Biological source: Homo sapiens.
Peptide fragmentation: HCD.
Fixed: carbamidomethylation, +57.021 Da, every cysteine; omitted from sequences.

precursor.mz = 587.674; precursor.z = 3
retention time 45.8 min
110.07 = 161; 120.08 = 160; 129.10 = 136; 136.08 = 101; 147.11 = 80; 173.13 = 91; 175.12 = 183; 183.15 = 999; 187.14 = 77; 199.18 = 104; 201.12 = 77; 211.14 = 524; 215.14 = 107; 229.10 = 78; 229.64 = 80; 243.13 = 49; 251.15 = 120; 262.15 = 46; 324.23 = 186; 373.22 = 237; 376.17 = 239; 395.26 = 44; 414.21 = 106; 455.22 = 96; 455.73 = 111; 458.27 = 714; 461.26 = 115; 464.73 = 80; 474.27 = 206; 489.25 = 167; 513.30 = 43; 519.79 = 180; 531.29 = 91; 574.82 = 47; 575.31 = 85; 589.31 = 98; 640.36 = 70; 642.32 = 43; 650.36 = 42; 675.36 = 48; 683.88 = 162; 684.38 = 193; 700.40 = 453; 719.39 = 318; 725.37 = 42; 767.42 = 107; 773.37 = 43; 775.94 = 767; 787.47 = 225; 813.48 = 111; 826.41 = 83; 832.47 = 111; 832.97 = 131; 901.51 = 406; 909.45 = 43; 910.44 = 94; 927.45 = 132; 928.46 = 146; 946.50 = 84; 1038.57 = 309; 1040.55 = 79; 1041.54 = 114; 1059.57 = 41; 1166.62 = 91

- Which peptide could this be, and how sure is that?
  PILASLQHNSILTPTR (prob. 99%)

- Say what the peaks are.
  110.07 imm. H
173.13 internal SL-CO
175.12 y1
183.15 a2
187.14 internal LT-CO
201.12 internal SL
211.14 b2
215.14 internal LT
324.23 b3
373.22 y3
395.26 b4
474.27 y4
519.79 y9²⁺
531.29 b10²⁺
574.82 y10-H2O²⁺
575.31 y10-NH3²⁺
640.36 y11²⁺
675.36 y12-NH3²⁺
683.88 y12²⁺
684.38 y12²⁺ M+1
719.39 y13²⁺
767.42 y14-NH3²⁺
775.94 y14²⁺
787.47 y7
832.47 y15²⁺
832.97 y15²⁺ M+1
901.51 y8
1038.57 y9
1166.62 y10

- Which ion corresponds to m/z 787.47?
  What appears at m/z 787.47 is y7, namely the last 7 residues (SILTPTR), charge 1+.

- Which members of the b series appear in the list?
  b2, b3, b4 and b10.

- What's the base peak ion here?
  m/z 183.15 is labelled a2, which refers to the first 2 residues (PI), charge 1+, minus CO.